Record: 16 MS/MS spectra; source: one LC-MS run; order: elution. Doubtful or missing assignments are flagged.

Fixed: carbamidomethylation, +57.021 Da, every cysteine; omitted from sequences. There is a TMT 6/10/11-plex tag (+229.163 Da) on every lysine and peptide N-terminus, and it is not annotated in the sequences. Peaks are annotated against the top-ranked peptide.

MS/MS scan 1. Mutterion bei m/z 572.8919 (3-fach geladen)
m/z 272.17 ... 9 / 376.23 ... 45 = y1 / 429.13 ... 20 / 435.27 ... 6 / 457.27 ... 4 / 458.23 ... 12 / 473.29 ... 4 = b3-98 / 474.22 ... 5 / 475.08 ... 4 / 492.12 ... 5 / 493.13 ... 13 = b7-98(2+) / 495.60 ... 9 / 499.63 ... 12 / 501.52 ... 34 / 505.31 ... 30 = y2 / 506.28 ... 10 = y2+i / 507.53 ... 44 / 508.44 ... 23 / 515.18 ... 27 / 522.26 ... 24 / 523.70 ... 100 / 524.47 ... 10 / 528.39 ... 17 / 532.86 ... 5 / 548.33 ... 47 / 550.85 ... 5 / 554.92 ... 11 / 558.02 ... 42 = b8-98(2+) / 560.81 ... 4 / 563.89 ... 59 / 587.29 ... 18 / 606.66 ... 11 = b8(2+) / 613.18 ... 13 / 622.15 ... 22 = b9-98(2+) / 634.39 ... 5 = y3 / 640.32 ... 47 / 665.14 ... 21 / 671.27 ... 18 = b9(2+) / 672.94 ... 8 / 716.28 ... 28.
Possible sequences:
1. S(ph)SSDS(ph)DDEEK (confidence 0.25)
2. SS(ph)SDS(ph)DDEEK (confidence 0.20)
3. SSS(ph)DS(ph)DDEEK (confidence 0.15)
4. S(ph)SS(ph)DSDDEEK (confidence 0.10)
Localization is not certain.

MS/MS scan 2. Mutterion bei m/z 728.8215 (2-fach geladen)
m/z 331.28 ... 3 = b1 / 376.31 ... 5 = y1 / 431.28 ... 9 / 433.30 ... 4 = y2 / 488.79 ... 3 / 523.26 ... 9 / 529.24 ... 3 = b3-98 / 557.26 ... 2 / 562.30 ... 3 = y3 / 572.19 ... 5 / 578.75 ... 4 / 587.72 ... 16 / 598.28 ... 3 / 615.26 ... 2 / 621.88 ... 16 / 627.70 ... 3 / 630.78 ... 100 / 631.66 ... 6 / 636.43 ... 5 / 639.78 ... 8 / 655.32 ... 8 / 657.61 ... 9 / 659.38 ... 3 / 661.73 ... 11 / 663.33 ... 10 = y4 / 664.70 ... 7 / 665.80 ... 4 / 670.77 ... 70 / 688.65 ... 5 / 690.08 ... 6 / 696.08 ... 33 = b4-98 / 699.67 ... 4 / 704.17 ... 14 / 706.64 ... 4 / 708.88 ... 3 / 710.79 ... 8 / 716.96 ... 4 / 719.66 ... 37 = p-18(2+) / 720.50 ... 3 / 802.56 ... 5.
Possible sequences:
1. TES(ph)S(ph)TEGK (confidence 0.80)
2. T(ph)ESS(ph)TEGK (confidence 0.10)
Localization is not certain.
From protein: Matrin-3 (MATR3, P43243); Protein's organism: Homo sapiens

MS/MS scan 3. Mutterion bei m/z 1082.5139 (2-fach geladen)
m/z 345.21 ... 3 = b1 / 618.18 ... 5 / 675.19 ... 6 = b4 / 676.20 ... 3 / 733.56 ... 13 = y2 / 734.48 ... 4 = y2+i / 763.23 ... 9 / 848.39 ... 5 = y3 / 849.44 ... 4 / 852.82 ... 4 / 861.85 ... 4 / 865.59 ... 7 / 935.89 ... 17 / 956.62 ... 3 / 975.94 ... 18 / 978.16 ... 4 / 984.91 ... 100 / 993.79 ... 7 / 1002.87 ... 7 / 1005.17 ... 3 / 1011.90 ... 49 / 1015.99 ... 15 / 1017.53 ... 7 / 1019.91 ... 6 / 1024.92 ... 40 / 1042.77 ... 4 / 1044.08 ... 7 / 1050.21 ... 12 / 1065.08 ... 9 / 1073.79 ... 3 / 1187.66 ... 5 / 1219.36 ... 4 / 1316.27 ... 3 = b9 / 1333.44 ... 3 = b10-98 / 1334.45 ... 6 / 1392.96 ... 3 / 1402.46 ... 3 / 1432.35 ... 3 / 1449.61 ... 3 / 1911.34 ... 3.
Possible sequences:
1. DQSDETS(ph)EDDKK (confidence 0.55)
2. DQSDET(ph)SEDDKK (confidence 0.25)
3. DQS(ph)DETSEDDKK (confidence 0.10)
Localization is not certain.
From protein: Transcriptional regulator ATRX (ATRX, P46100); Protein's organism: Homo sapiens

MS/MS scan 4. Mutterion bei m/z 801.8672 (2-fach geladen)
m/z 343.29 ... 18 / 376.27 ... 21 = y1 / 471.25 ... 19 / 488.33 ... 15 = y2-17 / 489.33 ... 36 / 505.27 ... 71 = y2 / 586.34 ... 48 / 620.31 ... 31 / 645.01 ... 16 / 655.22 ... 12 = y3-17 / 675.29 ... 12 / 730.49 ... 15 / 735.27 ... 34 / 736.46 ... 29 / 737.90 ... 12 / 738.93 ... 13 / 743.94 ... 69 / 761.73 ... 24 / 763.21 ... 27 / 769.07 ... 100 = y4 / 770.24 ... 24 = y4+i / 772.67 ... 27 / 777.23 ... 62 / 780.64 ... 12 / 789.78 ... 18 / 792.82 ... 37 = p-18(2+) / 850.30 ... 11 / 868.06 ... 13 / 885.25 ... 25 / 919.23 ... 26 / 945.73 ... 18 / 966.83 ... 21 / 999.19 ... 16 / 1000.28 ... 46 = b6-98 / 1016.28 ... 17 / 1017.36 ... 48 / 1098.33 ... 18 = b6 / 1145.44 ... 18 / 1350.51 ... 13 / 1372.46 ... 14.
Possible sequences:
1. M(ox)YLT(ph)PS(ph)EK (confidence 0.80)
2. M(ox)Y(ph)LTPS(ph)EK (confidence 0.05)
Localization is not certain.

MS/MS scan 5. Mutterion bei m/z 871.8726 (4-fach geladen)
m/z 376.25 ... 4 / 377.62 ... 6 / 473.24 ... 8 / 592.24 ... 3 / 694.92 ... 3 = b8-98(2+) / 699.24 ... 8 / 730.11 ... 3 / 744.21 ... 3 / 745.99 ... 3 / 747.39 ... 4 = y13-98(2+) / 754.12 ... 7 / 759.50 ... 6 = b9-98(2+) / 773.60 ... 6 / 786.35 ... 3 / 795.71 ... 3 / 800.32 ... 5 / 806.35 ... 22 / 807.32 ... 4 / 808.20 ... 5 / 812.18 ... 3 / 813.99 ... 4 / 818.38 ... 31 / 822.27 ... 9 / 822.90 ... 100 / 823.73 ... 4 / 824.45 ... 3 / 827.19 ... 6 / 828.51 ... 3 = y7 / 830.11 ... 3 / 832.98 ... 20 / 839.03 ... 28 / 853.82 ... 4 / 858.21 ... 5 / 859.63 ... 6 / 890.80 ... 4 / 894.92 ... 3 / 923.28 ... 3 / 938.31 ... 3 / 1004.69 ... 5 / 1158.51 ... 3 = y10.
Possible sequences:
1. KDEETEES(ph)EYDS(ph)EHENSEPVTNIR (confidence 0.35)
2. KDEET(ph)EESEYDS(ph)EHENSEPVTNIR (confidence 0.20)
3. KDEETEES(ph)EYDSEHENS(ph)EPVTNIR (confidence 0.15)
4. KDEET(ph)EESEYDSEHENS(ph)EPVTNIR (confidence 0.10)
Localization is not certain.

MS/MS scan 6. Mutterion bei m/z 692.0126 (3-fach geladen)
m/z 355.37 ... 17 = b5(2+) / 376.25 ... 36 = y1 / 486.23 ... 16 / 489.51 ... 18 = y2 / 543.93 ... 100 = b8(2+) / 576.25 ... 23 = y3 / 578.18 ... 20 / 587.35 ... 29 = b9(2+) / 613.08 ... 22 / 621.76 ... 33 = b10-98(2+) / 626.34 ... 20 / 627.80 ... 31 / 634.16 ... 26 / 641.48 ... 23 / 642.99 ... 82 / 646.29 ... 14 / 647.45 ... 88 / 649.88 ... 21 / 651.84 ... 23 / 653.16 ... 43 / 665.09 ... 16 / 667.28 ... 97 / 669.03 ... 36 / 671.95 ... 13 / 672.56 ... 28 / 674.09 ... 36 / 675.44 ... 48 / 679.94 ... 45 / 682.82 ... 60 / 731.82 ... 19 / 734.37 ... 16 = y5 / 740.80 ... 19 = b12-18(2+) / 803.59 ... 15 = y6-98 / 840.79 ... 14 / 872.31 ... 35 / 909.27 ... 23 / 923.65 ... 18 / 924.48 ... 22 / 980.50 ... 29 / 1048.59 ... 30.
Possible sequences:
1. AISAHFDDSS(ph)ASSLK (confidence 0.50)
2. AISAHFDDSSAS(ph)SLK (confidence 0.20)
3. AISAHFDDS(ph)SASSLK (confidence 0.20)
Localization is not certain.
From protein: Core histone macro-H2A.2 (MACROH2A2, Q9P0M6); Protein's organism: Homo sapiens

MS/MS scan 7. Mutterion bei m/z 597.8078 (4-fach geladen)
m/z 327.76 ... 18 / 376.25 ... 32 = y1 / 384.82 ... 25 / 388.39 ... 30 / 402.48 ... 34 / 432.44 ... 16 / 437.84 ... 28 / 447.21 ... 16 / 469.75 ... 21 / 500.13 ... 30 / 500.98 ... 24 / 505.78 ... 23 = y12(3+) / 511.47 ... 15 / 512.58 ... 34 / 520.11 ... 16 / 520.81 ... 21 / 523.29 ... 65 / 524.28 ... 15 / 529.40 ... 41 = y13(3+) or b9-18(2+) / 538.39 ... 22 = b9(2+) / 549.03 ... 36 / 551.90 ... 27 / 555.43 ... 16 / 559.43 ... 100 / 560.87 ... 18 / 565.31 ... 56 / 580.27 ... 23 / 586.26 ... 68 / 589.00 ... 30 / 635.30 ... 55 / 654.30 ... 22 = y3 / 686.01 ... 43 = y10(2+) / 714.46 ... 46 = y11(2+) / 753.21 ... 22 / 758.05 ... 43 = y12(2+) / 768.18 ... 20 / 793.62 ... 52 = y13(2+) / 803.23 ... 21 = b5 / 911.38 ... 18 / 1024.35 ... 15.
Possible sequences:
1. LS(ph)PPVASGGIPHQSPPT(ph)K (confidence 0.35)
2. LS(ph)PPVASGGIPHQS(ph)PPTK (confidence 0.30)
3. LS(ph)PPVAS(ph)GGIPHQSPPTK (confidence 0.15)
Localization is not certain.
From protein: Msx2-interacting protein (SPEN, Q96T58); Protein's organism: Homo sapiens

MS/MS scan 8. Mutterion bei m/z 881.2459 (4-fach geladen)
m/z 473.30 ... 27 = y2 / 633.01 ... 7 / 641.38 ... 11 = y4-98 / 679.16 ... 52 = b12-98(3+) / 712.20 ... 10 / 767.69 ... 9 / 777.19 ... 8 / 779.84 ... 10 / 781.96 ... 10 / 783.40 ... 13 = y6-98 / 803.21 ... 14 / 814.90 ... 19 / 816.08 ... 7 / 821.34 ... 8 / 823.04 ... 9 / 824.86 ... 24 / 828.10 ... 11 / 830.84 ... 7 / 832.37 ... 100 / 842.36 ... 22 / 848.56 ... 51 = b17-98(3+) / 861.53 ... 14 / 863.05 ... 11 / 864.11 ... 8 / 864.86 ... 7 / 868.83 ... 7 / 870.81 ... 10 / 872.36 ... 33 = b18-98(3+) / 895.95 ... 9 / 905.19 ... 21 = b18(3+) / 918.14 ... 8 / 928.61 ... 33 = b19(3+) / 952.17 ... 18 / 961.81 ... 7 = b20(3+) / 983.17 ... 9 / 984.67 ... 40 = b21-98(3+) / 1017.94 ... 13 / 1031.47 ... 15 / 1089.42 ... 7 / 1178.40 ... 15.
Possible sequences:
1. ELEKPIQSKPQS(ph)PVIQAAAVS(ph)PK (confidence 0.90)
2. ELEKPIQS(ph)KPQSPVIQAAAVS(ph)PK (confidence 0.05)
Localization is not certain.
Error: +1.8 ppm; From protein: Brefeldin A-inhibited guanine nucleotide-exchange protein 2 (ARFGEF2, Q9Y6D5); Protein's organism: Homo sapiens

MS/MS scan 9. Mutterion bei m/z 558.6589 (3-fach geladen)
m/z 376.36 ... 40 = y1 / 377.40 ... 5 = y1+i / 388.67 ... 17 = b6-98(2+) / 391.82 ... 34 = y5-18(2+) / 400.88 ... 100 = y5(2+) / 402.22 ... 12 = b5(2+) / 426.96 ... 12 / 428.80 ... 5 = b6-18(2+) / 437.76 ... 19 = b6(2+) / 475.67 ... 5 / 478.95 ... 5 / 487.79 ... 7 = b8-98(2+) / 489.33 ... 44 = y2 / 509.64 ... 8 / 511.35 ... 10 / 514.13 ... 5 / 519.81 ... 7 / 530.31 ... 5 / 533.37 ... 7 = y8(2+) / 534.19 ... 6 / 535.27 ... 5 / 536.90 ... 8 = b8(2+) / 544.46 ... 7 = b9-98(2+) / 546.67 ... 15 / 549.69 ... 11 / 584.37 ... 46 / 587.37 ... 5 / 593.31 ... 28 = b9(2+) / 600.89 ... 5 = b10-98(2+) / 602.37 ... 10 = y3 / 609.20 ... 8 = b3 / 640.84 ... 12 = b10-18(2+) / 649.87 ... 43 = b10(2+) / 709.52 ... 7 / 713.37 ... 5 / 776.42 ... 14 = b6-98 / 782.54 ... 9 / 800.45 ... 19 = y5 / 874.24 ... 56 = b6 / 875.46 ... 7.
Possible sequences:
1. T(ph)PTPPAPTLLK (confidence 0.50)
2. TPT(ph)PPAPTLLK (confidence 0.45)
Localization is not certain.
From protein: Nuclear receptor coactivator 6 (NCOA6, Q14686); Protein's organism: Homo sapiens

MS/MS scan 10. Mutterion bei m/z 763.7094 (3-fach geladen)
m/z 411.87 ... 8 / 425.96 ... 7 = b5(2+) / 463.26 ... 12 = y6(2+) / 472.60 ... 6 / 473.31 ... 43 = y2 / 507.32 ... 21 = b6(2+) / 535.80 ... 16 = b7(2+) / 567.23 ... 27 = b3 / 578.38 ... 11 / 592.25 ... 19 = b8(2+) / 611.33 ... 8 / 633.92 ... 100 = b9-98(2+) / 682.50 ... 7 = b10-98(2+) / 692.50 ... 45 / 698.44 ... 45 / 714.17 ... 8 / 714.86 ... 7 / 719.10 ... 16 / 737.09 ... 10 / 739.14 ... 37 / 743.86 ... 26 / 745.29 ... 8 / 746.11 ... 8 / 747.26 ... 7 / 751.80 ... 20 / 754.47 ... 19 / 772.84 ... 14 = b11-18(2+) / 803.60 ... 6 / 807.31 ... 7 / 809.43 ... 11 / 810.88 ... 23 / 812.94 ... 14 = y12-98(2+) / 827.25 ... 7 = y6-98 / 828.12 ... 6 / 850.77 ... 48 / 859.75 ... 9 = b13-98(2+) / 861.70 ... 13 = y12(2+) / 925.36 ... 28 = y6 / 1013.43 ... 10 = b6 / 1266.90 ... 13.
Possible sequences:
1. SLHPWYGIT(ph)PTSS(ph)PK (confidence 0.80)
2. SLHPWYGIT(ph)PT(ph)SSPK (confidence 0.10)
3. SLHPWYGIT(ph)PTS(ph)SPK (confidence 0.10)
Localization is not certain.
From protein: MICAL-like protein 1 (MICALL1, Q8N3F8); Protein's organism: Homo sapiens

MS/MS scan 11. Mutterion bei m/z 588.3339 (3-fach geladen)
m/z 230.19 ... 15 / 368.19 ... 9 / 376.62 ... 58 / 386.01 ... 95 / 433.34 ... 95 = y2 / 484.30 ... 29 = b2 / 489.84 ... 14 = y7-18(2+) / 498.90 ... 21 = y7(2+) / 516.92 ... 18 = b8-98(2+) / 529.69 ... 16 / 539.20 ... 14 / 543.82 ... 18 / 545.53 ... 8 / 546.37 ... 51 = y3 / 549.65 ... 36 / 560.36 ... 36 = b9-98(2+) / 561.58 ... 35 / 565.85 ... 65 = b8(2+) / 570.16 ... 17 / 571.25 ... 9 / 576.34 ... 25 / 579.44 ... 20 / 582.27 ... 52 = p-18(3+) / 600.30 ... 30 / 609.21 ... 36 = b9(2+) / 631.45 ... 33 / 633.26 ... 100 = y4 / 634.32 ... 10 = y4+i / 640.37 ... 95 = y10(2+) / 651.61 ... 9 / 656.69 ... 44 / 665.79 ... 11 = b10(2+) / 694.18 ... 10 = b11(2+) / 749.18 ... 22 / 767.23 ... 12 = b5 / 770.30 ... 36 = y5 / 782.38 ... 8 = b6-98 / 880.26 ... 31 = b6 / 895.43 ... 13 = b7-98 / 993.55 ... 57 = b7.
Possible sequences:
1. SS(ph)PSVLIHSLGK (confidence 0.85)
2. S(ph)SPSVLIHSLGK (confidence 0.15)
Localization is not certain.
Error: +0.2 ppm; From protein: Ankycorbin (RAI14, Q9P0K7); Protein's organism: Homo sapiens

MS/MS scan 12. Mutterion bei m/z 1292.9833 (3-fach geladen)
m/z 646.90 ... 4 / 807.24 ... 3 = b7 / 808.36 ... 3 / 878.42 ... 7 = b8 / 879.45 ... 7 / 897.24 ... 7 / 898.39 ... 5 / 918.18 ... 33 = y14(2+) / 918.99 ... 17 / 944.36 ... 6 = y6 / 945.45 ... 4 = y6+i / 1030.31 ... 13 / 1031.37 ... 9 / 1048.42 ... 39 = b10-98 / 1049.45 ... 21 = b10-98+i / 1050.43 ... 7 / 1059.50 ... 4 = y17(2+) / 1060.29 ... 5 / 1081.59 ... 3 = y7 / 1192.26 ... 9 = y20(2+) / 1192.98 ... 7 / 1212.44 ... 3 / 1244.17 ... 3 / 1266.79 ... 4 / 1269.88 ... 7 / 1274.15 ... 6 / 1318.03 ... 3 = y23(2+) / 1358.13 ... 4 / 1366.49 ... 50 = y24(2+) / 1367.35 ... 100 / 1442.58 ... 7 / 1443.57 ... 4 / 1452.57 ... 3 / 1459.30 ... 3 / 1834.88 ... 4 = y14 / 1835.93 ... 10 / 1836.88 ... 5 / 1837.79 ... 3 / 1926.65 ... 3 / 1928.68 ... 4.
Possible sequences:
1. SSSSSAAAST(ph)PPPGPPAPADPLGYLPLHGGYQYK (confidence 0.60)
2. SSSSSAAAS(ph)TPPPGPPAPADPLGYLPLHGGYQYK (confidence 0.25)
Localization is not certain.

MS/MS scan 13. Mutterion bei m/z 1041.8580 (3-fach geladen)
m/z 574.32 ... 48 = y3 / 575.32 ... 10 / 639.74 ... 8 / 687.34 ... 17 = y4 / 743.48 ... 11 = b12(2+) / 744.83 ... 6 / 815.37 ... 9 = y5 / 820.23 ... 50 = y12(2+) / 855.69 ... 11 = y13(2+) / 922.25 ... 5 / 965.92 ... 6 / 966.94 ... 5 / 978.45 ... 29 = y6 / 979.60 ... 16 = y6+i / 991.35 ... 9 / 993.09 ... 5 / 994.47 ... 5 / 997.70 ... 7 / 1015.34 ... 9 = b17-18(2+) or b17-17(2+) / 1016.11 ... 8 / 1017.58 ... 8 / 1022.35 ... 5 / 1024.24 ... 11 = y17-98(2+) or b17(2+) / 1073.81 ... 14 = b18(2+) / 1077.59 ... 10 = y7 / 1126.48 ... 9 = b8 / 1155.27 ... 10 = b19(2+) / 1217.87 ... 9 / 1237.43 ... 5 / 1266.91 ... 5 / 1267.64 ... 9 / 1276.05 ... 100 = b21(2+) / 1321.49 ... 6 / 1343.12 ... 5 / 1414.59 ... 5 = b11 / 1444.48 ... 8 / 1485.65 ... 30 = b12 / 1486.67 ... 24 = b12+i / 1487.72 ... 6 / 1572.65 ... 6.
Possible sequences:
1. LMETSMGFSSNAPTS(ph)PVVYQLPTK (confidence 0.80)
2. LMETSMGFSSNAPT(ph)SPVVYQLPTK (confidence 0.10)
Localization is not certain.
From protein: MAX gene-associated protein (MGA, Q8IWI9); Protein's organism: Homo sapiens

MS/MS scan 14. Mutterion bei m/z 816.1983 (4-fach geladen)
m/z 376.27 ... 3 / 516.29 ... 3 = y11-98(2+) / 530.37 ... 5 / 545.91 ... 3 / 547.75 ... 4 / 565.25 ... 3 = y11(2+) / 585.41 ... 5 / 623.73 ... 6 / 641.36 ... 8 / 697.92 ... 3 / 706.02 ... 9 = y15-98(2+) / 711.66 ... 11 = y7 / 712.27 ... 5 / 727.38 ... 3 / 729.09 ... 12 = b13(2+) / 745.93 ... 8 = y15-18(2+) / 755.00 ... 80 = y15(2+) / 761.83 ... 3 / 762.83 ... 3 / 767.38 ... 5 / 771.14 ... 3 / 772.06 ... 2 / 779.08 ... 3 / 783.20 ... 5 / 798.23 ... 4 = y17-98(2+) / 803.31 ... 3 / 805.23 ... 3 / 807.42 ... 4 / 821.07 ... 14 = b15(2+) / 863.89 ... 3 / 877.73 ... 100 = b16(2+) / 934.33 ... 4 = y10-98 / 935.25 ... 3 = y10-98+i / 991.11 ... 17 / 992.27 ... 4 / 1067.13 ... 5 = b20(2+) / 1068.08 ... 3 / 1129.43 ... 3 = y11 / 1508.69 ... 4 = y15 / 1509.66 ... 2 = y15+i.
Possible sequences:
1. GALLVLNHGAAPLLALPPQGPPGS(ph)GPPTPSR (confidence 0.45)
2. GALLVLNHGAAPLLALPPQGPPGSGPPT(ph)PSR (confidence 0.30)
3. GALLVLNHGAAPLLALPPQGPPGSGPPTPS(ph)R (confidence 0.15)
Localization is not certain.
From protein: Sterile alpha motif domain-containing protein 11 (SAMD11, Q96NU1); Protein's organism: Homo sapiens

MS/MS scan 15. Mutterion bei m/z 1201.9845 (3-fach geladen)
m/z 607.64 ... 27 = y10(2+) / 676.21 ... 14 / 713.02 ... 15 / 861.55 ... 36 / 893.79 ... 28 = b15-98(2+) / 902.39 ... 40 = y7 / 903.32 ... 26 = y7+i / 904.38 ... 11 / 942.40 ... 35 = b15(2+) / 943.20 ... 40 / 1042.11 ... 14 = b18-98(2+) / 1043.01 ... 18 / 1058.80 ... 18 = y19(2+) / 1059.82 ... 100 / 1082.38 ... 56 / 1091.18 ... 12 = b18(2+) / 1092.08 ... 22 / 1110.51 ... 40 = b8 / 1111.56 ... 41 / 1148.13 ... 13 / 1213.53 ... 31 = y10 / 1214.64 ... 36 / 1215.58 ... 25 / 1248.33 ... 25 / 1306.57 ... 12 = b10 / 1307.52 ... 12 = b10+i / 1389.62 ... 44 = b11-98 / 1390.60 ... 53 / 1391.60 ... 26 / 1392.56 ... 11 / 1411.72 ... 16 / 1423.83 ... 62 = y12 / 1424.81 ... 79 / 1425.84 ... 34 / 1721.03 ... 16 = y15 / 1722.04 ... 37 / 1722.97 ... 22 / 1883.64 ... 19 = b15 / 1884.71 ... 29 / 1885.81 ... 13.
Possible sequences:
1. VHSIIESDPVT(ph)PPSDPSIPIPTLPSVTAAK (confidence 0.35)
2. VHSIIESDPVTPPS(ph)DPSIPIPTLPSVTAAK (confidence 0.15)
Localization is not certain.

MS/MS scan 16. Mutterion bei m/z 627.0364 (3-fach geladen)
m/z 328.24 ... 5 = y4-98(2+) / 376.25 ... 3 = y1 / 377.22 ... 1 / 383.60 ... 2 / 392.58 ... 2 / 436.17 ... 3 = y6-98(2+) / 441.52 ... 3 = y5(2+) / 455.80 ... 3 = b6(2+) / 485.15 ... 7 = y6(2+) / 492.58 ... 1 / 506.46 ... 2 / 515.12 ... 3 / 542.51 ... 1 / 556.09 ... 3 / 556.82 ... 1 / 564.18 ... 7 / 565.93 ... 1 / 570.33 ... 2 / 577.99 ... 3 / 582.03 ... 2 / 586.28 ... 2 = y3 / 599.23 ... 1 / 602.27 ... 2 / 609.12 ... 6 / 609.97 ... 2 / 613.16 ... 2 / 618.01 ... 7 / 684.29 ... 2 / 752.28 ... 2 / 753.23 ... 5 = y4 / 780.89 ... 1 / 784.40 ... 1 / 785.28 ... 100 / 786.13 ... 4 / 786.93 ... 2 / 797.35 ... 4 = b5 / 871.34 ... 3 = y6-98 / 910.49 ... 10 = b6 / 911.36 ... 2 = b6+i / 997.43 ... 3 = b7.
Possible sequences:
1. IILDLISES(ph)PIK (confidence 0.99)
Error: -0.6 ppm; From protein: Heterogeneous nuclear ribonucleoprotein K (HNRNPK, P61978); Protein's organism: Homo sapiens

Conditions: Taxon: Homo sapiens. Nuclear/cytosolic fractionation; LysC/trypsin digestion, TMT labelling and pooling, Fe-NTA phosphopeptide enrichment, high-pH reversed-phase fractionation (6 fractions); nanoLC on Accucore150 C18, Orbitrap Fusion Lumos, SPS-MS3 TMT. Digested with trypsin. For these measurements the instrument was Orbitrap Fusion Lumos and fragmentation was done by CID. Fragments were measured at unit resolution, so match them within 0.5 m/z.